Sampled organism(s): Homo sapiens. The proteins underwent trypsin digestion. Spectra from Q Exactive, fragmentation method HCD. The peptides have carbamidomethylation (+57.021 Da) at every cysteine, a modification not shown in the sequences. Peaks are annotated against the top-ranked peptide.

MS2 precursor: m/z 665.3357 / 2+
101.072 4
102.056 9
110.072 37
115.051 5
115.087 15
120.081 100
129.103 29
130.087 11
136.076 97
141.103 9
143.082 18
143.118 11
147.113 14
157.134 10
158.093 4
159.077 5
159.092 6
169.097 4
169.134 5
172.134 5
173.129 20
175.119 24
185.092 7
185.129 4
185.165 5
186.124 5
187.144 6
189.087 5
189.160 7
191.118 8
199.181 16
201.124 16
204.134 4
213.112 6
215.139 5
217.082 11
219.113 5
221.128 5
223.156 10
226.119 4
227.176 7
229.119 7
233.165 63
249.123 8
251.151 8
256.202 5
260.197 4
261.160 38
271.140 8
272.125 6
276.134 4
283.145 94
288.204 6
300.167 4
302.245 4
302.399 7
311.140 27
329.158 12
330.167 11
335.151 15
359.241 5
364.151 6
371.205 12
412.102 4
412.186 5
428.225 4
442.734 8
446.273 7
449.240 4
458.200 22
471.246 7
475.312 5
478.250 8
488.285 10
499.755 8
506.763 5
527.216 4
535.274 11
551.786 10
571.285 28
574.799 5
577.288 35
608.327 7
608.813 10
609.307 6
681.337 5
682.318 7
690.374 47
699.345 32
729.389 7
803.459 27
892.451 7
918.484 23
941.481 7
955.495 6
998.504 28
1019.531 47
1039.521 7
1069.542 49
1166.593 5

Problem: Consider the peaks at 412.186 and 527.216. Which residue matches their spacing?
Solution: The distance between the peaks is 115.030, which fits the residue mass of aspartate (D), 115.027.

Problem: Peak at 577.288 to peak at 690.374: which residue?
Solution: The spacing of 113.086 matches leucine or isoleucine (L/I), whose residue mass is 113.084.

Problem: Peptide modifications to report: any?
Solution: Yes, namely a diglycine remnant of ubiquitin on K7.

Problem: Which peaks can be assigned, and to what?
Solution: y1 +R at 175.119, y2 +C at 335.151, y3 +K[+114.0429] at 577.288, y4 +I at 690.374, y5 +I at 803.459, y6 +D at 918.484, y7 +T at 1019.531, y8 +F at 1166.593, b2 +YF at 311.140, b3 +T at 412.186, b4 +D at 527.216, y1-NH3 at 158.093, y8-H2O++ at 574.799, a2 at 283.145, internal TDI at 330.167, internal FTD at 364.151, imm(F) at 120.081, imm(Y) at 136.076

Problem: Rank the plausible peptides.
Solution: YFTDIIK[+114.0429]CR
Conf.: near certain